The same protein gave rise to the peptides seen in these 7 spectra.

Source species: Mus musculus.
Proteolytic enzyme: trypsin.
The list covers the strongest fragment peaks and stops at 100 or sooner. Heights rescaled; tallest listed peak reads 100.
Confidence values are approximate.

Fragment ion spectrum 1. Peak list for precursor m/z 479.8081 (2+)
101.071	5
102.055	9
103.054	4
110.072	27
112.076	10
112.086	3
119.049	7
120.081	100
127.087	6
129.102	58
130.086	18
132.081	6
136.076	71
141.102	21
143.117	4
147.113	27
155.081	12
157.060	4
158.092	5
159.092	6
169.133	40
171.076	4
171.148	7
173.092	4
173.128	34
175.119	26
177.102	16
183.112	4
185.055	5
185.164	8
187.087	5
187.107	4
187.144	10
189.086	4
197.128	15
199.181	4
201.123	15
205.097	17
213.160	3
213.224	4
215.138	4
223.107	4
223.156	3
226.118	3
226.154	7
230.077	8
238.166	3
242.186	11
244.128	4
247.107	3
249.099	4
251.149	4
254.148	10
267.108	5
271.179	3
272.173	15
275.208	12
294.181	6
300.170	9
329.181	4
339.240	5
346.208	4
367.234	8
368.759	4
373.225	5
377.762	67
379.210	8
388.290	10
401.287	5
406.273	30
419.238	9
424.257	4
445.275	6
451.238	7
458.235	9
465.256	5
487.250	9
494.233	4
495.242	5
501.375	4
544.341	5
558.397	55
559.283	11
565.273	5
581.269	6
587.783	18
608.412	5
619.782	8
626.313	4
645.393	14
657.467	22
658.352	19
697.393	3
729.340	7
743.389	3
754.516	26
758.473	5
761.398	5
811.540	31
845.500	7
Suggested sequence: FGPVGILKK, confident
Fragment matches:
120.081: F immonium
129.102: y1-H2O
130.086: y1-NH3
147.113: y1
177.102: a2
187.087: b2-H2O
205.097: b2
254.148: internal GPV
275.208: y2
367.234: internal PVGI
377.762: y7²⁺
388.290: y3
406.273: y8²⁺
458.235: b5
501.375: y4
558.397: y5
608.412: internal PVGILK
657.467: y6
754.516: y7
811.540: y8

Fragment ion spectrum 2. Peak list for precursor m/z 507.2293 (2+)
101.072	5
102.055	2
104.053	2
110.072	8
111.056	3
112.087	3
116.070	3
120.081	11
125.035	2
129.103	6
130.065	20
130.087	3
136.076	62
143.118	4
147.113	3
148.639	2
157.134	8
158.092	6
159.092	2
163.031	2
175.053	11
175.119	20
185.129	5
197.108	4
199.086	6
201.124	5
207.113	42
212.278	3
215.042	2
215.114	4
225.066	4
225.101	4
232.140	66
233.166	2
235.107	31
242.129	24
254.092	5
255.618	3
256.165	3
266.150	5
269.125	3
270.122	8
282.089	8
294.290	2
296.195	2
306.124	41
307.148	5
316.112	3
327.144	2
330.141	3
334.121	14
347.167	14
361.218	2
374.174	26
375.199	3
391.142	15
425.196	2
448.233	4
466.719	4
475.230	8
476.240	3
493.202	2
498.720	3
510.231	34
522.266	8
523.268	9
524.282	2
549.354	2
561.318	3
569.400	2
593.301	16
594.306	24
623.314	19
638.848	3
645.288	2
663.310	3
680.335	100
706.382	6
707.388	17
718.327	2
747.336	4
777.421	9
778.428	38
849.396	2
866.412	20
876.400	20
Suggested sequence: M[Oxidation]WGLYDGR, confident
Fragment matches:
104.053: M immonium
112.087: R-NH3 immonium
136.076: Y immonium
158.092: y1-NH3
159.092: W immonium
175.119: y1
215.114: y2-NH3
232.140: y2
255.618: y4²⁺
270.122: b2-CH4SO
306.124: a2
316.112: b2-H2O
327.144: b3-CH4SO
330.141: y3-NH3
334.121: b2
347.167: y3
391.142: b3
425.196: y7-NH3²⁺
475.230: p-CH4SO²⁺
493.202: y4-NH3
498.720: p-NH3²⁺
510.231: y4
623.314: y5
663.310: y6-NH3
680.335: y6
849.396: y7-NH3
866.412: y7
Likely co-fragmented peptide: AYALAFAER, charge 2, m/z 506.27; its peaks: b2 235.107, y3 375.199, y4 522.266, y5 593.301, y7 777.421

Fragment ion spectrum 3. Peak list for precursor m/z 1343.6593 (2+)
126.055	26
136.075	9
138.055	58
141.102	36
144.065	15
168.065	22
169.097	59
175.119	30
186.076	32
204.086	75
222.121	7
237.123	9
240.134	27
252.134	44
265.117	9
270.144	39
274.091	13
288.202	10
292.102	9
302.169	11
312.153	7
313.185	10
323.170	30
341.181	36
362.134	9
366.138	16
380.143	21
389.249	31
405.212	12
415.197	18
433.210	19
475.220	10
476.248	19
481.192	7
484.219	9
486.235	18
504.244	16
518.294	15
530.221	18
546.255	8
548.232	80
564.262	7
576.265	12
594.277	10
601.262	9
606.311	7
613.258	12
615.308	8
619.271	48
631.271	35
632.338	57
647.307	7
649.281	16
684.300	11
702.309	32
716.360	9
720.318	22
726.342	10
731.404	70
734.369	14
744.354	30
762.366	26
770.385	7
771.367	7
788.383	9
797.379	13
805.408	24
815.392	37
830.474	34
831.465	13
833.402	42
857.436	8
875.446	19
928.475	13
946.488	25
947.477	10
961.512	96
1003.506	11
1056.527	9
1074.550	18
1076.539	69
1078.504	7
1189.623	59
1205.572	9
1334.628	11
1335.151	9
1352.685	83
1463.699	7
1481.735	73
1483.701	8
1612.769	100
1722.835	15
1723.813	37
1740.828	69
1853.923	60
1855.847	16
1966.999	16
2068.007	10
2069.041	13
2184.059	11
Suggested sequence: APATYDTLLQMEYLDMVVNETLR, confident
Fragment matches:
136.075: Y immonium
141.102: a2
169.097: b2
175.119: y1
222.121: b3-H2O
237.123: internal TY-CO
240.134: b3
252.134: internal PAT-H2O
265.117: internal TY
270.144: internal PAT
288.202: y2
313.185: a4
323.170: b4-H2O
341.181: b4
362.134: internal TYD-H2O
380.143: internal TYD
389.249: y3
433.210: internal PATY
476.248: a5
481.192: internal TYDT
486.235: b5-H2O
504.244: b5
518.294: y4
548.232: internal PATYD
601.262: b6-H2O
615.308: y5-NH3
619.271: b6
632.338: y5
649.281: internal PATYDT
702.309: b7-H2O
720.318: b7
731.404: y6
805.408: a8
815.392: b8-H2O
830.474: y7
833.402: b8
928.475: b9-H2O
946.488: b9
961.512: y8
1056.527: b10-H2O
1074.550: b10
1076.539: y9
1189.623: y10
1334.628: b12
1335.151: p-NH3²⁺
1352.685: y11
1481.735: y12
1612.769: y13
1723.813: y14-NH3
1740.828: y14
1853.923: y15
1966.999: y16

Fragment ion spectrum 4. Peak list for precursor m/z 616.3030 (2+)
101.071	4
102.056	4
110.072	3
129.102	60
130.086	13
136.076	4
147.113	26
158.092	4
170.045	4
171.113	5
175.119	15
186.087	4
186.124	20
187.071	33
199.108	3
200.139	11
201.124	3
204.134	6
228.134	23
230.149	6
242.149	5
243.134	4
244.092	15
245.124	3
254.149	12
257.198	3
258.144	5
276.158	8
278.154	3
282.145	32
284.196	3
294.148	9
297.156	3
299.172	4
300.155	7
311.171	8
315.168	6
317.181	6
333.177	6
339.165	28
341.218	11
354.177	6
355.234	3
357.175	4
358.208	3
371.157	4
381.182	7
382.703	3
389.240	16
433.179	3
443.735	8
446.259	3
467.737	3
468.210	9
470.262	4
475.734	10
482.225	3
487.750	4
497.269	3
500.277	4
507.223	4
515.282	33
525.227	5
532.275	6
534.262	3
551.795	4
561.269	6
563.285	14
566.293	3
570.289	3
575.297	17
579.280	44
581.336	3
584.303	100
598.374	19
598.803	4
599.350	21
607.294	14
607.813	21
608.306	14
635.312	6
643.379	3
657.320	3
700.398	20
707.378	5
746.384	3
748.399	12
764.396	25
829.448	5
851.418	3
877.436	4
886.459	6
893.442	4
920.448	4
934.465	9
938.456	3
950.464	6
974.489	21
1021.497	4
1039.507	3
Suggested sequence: [Gln->pyro-Glu]-QGLGEGKPTSM[Oxidation]K, confident
Fragment matches:
101.071: Q immonium
102.056: E immonium
129.102: y1-H2O
130.086: y1-NH3
147.113: y1
228.134: internal GLG
230.149: y2-CH4SO
244.092: internal GEG
254.149: a3
282.145: b3
294.148: y2
297.156: internal EGK-H2O
300.155: internal LGE
311.171: a4
315.168: internal EGK
317.181: y3-CH4SO
339.165: b4
357.175: internal GLGE
381.182: y3
382.703: y7²⁺
443.735: y9-CH4SO²⁺
468.210: b5
475.734: y9²⁺
482.225: y4
500.277: y10-CH4SO²⁺
507.223: b6-H2O
515.282: y5-CH4SO
525.227: b6
532.275: y10²⁺
561.269: y5-H2O
579.280: y5
584.303: p-CH4SO²⁺
607.294: p-H2O²⁺
635.312: b7-H2O
643.379: y6-CH4SO
700.398: y7-CH4SO
707.378: y6
746.384: y7-H2O
764.396: y7
851.418: b9
886.459: y9-CH4SO
893.442: y8
920.448: b10-H2O
938.456: b10
950.464: y9
1021.497: b11-CH4SO

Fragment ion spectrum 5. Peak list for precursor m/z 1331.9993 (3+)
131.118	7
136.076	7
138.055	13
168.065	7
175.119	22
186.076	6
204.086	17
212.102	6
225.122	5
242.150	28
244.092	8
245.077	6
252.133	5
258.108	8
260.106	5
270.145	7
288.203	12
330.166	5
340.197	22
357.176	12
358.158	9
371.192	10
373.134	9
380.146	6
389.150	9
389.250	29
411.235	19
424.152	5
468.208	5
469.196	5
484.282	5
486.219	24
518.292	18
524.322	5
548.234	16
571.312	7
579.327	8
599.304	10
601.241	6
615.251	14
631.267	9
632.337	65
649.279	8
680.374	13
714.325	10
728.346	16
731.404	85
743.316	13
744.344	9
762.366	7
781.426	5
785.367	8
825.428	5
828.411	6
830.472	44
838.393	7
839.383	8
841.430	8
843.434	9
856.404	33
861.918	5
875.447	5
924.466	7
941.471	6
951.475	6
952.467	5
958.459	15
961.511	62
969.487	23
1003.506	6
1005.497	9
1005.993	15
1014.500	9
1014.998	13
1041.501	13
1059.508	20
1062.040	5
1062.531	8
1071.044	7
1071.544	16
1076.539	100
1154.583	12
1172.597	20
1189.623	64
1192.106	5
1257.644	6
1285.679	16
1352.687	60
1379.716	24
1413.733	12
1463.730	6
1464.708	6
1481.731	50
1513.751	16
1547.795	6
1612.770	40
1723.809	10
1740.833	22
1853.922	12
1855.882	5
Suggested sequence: LQDEIDAALPNKAPATYDTLLQMEYLDMVVNETLR, confident
Fragment matches:
136.076: Y immonium
175.119: y1
212.102: internal PN
225.122: b2-NH3
242.150: b2
244.092: internal QD
245.077: internal DE
252.133: internal PAT-H2O
258.108: internal DAA
260.106: internal QM
270.145: internal PAT
288.203: y2
330.166: internal DTL
340.197: internal PNK
357.176: b3
358.158: internal DEI
371.192: internal IDAA
373.134: internal QDE
380.146: internal TYD
389.150: internal QME
389.250: y3
411.235: internal PNKA
424.152: internal MEY
468.208: b4-H2O
469.196: b4-NH3
486.219: b4
518.292: y4
548.234: internal PATYD
571.312: a5
579.327: internal PNKAPA
599.304: b5
632.337: y5
649.279: internal PATYDT
714.325: b6
731.404: y6
785.367: b7
828.411: a8
830.472: y7
838.393: b8-H2O
839.383: b8-NH3
856.404: b8
861.918: y14-H2O²⁺
951.475: b9-H2O
952.467: b9-NH3
961.511: y8
969.487: b9
1005.497: b19-H2O²⁺
1005.993: b19-NH3²⁺
1014.500: b19²⁺
1014.998: b19²⁺ M+1
1059.508: y9-NH3
1062.040: b20-H2O²⁺
1062.531: b20-NH3²⁺
1071.044: b20²⁺
1071.544: b20²⁺ M+1
1076.539: y9
1172.597: y10-NH3
1189.623: y10
1352.687: y11
1379.716: b13
1463.730: y12-H2O
1481.731: y12
1547.795: b15
1612.770: y13
1723.809: y14-NH3
1740.833: y14
1853.922: y15

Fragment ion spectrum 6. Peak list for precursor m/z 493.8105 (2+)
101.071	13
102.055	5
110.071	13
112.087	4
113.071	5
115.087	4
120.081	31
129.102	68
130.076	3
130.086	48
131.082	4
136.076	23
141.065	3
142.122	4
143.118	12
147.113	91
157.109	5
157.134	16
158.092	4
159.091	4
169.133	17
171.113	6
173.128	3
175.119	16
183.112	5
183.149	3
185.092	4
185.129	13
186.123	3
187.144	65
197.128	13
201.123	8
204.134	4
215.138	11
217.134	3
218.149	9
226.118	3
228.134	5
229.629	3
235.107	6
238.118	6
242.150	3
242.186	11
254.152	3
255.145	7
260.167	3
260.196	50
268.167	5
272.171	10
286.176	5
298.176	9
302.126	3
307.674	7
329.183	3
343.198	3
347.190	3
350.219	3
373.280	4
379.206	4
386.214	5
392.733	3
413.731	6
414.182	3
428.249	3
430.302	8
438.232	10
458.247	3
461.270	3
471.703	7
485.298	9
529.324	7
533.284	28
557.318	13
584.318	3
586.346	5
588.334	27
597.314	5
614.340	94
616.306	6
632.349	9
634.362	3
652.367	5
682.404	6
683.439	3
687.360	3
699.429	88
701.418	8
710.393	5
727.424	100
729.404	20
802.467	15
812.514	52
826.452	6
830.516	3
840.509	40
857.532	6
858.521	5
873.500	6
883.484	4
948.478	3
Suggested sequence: RFGPVGILK, confident
Fragment matches:
112.087: R-NH3 immonium
120.081: F immonium
129.102: y1-H2O
130.086: y1-NH3
147.113: y1
229.629: b4²⁺
242.186: y2-H2O
260.196: y2
307.674: b6²⁺
373.280: y3
430.302: y4
458.247: b4
485.298: p-NH3²⁺
529.324: a5
557.318: b5
586.346: a6
597.314: b6-NH3
614.340: b6
683.439: y7
699.429: a7
710.393: b7-NH3
727.424: b7
812.514: a8
830.516: y8
840.509: b8

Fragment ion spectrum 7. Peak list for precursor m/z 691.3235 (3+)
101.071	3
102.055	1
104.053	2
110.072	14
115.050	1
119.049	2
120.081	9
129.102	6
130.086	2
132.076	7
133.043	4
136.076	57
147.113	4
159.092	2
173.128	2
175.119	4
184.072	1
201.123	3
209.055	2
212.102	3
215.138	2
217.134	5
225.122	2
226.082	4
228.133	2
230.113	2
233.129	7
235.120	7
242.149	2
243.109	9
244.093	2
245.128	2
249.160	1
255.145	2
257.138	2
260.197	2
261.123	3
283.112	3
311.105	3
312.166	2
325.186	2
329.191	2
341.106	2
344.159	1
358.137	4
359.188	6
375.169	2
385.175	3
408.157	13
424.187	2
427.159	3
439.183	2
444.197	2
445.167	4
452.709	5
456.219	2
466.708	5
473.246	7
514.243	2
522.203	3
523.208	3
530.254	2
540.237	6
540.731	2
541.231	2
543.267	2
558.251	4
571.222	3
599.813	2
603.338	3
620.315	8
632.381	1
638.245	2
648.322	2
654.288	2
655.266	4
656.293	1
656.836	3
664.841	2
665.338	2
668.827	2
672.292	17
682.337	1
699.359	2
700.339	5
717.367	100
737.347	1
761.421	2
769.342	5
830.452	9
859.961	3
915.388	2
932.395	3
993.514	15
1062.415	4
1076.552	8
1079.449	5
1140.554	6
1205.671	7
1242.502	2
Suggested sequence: NQDSINPYM[Oxidation]YLPFGSGPR, confident
Fragment matches:
101.071: Q immonium
104.053: M immonium
120.081: F immonium
136.076: Y immonium
173.128: internal SI-CO
175.119: y1
201.123: internal SI
212.102: internal NP
217.134: internal PF-CO
226.082: b2-NH3
228.133: internal IN
233.129: internal PY-CO
243.109: b2
244.093: internal QD
245.128: internal PF
255.145: y2-NH3
261.123: internal PY
283.112: internal YM[Oxidation]-CO
311.105: internal YM[Oxidation]
312.166: y3-NH3
325.186: internal INP
329.191: y3
341.106: b3-NH3
358.137: b3
359.188: y7²⁺
408.157: internal PYM[Oxidation]
424.187: internal M[Oxidation]YL
427.159: b4-H2O
445.167: b4
456.219: y5-NH3
473.246: y5
522.203: internal NPYM[Oxidation]
530.254: a5
540.237: b5-H2O
541.231: b5-NH3
558.251: b5
571.222: internal PYM[Oxidation]Y
620.315: y6
654.288: b6-H2O
655.266: b6-NH3
672.292: b6
699.359: y7-H2O
700.339: y7-NH3
717.367: y7
769.342: b7
830.452: y8
915.388: b8-NH3
993.514: y9
1062.415: b9-NH3
1076.552: y10-CH4SO
1079.449: b9
1140.554: y10
1242.502: b10

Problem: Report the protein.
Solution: Cytochrome P450 3A13 (Cyp3a13, Q64464).

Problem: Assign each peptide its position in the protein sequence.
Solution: MWGLYDGR (71-78), RFGPVGILK (107-115), FGPVGILKK (108-116), QGLGEGKPTSMK (162-173), LQDEIDAALPNKAPATYDTLLQMEYLDMVVNETLR (331-365), APATYDTLLQMEYLDMVVNETLR (343-365), NQDSINPYMYLPFGSGPR (423-440).

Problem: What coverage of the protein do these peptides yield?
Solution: Coverage: 83 of 503 residues, 17%.